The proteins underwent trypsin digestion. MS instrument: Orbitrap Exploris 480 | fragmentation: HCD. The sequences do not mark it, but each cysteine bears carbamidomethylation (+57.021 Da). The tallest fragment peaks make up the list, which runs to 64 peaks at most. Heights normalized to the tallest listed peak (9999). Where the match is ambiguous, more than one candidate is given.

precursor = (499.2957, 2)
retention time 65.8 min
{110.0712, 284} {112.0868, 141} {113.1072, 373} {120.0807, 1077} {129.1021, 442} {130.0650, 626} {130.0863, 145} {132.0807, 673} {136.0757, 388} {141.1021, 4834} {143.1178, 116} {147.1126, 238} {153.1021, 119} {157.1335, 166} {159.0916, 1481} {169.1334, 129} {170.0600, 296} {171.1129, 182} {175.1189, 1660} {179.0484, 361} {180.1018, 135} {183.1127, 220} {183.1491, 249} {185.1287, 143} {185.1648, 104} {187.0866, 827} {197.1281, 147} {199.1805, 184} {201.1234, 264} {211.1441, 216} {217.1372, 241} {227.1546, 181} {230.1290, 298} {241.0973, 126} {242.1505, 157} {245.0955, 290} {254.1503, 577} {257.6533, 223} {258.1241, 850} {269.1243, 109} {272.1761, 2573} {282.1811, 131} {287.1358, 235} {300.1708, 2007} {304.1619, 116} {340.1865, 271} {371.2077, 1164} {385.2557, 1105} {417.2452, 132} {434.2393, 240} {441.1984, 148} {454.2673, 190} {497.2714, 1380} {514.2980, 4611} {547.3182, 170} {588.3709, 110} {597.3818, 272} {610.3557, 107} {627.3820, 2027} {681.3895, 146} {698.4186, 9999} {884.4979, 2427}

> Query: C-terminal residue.
Arginine, R.

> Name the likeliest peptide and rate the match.
- IWALPLER | 99%

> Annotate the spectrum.
175.1189 = y1; 304.1619 = y2; 417.2452 = y3; 514.2980 = y4; 257.6533 = y4++; 627.3820 = y5; 698.4186 = y6; 884.4979 = y7; 300.1708 = b2; 371.2077 = b3; 287.1358 = y2-NH3; 497.2714 = y4-NH3; 610.3557 = y5-NH3; 681.3895 = y6-NH3; 434.2393 = y7-NH3++; 272.1761 = a2; 157.1335 = AL-CO internal; 183.1491 = LP-CO internal; 185.1287 = AL internal; 211.1441 = LP internal; 230.1290 = WA-CO internal; 258.1241 = WA internal; 282.1811 = ALP internal; 340.1865 = PLE internal; 112.0868 = Imm-R-NH3; 159.0916 = Imm-W

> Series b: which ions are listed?
b2 and b3.